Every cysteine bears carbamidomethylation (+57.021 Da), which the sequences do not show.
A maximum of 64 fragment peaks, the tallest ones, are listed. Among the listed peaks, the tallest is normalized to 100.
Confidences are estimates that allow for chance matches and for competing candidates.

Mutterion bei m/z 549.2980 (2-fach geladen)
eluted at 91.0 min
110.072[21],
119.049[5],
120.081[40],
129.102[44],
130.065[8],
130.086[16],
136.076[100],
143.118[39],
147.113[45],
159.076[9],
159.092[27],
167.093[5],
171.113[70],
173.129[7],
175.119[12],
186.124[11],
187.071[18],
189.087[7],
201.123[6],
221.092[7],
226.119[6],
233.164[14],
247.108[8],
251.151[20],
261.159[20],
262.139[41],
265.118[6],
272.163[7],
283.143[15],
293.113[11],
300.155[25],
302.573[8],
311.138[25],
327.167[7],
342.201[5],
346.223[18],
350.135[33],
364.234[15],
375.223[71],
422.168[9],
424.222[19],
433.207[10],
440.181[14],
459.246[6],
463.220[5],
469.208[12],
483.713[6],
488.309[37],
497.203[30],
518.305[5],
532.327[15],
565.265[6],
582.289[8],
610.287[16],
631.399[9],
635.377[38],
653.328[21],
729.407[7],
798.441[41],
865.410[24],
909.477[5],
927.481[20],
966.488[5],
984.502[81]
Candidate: LGEYFILDK 99%
Mods: none
Elemental formula: C53H80N10O15
Calculated mass: 1096.5805 Da
Share of listed intensity explained: 76%
Bonds covered: 8 of 8
Identified fragments:
136.076 → Y immonium
984.502 → y8
375.223 → y3
171.113 → b2
147.113 → y1
129.102 → y1-H2O
798.441 → y6
262.139 → y2
120.081 → F immonium
143.118 → a2
635.377 → y5
488.309 → y4
350.135 → internal GEY
497.203 → internal GEYF
311.138 → internal YF
300.155 → b3
927.481 → y7
261.159 → internal FI
424.222 → internal YFI
187.071 → internal GE
610.287 → b5
130.086 → y1-NH3
283.143 → internal YF-CO
233.164 → internal FI-CO
440.181 → internal EYF
293.113 → internal EY
159.076 → internal GE-CO
422.168 → internal EYF-H2O
582.289 → a5
272.163 → a3
265.118 → internal EY-CO
966.488 → y8-H2O
463.220 → b4
909.477 → y7-H2O
342.201 → internal ILD

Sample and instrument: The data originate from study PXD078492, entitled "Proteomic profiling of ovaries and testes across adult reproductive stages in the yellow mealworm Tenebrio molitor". Sample from Tenebrio molitor. Conditions of this sample: material: ovary; time: 1 days post-eclosion. The digestion used trypsin. Instrument and fragmentation method: Q Exactive HF, HCD.